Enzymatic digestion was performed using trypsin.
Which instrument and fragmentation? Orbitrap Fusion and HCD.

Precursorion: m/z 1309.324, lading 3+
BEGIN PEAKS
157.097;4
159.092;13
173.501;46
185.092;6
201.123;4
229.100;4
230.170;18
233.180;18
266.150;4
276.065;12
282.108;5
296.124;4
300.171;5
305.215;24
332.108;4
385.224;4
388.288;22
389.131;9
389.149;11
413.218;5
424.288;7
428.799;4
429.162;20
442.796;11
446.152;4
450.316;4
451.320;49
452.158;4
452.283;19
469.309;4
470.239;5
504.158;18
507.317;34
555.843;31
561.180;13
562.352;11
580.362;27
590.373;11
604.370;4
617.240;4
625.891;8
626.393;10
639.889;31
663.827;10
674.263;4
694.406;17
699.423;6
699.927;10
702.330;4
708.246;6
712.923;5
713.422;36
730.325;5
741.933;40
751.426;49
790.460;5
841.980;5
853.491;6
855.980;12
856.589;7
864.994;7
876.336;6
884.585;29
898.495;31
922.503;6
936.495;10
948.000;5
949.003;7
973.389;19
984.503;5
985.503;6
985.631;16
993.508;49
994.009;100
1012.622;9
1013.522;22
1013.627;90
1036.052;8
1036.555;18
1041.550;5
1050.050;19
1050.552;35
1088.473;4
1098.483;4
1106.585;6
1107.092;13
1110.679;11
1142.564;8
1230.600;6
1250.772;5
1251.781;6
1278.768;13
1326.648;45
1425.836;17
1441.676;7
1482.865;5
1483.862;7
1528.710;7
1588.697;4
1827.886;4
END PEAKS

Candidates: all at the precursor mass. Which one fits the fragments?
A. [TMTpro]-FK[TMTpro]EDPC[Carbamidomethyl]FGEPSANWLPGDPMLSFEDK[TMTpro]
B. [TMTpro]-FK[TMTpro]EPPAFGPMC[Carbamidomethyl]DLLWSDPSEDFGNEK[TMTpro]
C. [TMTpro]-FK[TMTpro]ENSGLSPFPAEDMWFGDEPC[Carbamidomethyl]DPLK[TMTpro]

Choice B, [TMTpro]-FK[TMTpro]EPPAFGPMC[Carbamidomethyl]DLLWSDPSEDFGNEK[TMTpro].

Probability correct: 0.99
Fragment assignments: 451.32 -> y1, 580.36 -> y2, 694.41 -> y3, 751.43 -> y4, 898.50 -> y5, 1013.52 -> y6, 1142.56 -> y7, 1326.65 -> y9, 663.83 -> y9++, 1441.68 -> y10, 1528.71 -> y11, 1827.89 -> y13, 452.28 -> b1, 884.59 -> b2, 442.80 -> b2++, 1013.63 -> b3, 507.32 -> b3++, 1110.68 -> b4, 555.84 -> b4++, 604.37 -> b5++, 1278.77 -> b6, 639.89 -> b6++, 1425.84 -> b7, 713.42 -> b7++, 1482.87 -> b8, 741.93 -> b8++, 790.46 -> b9++, 855.98 -> b10++, 993.51 -> b12++, 1050.05 -> b13++, 1106.59 -> b14++, 562.35 -> y2-H2O, 984.50 -> b12-H2O++, 424.29 -> a1, 856.59 -> a2, 985.63 -> a3, 1250.77 -> a6, 157.10 -> internal-PS-CO, 185.09 -> internal-PS, 229.10 -> internal-PM, 266.15 -> internal-PPA, 276.07 -> internal-C[Carbamidomethyl]D, 300.17 -> internal-LW, 332.11 -> internal-SED, 389.13 -> internal-PMC[Carbamidomethyl], 389.15 -> internal-C[Carbamidomethyl]DL, 413.22 -> internal-PPAF, 429.16 -> internal-DPSE, 446.15 -> internal-GPMC[Carbamidomethyl], 470.24 -> internal-PPAFG, 504.16 -> internal-PMC[Carbamidomethyl]D, 617.24 -> internal-PMC[Carbamidomethyl]DL, 730.33 -> internal-PMC[Carbamidomethyl]DLL, 159.09 -> immonium W, 305.22 -> whole tag, 994.01 -> b12++ 13C, 1050.55 -> b13++ 13C, 1107.09 -> b14++ 13C, 1251.78 -> a6 13C, 1483.86 -> b8 13C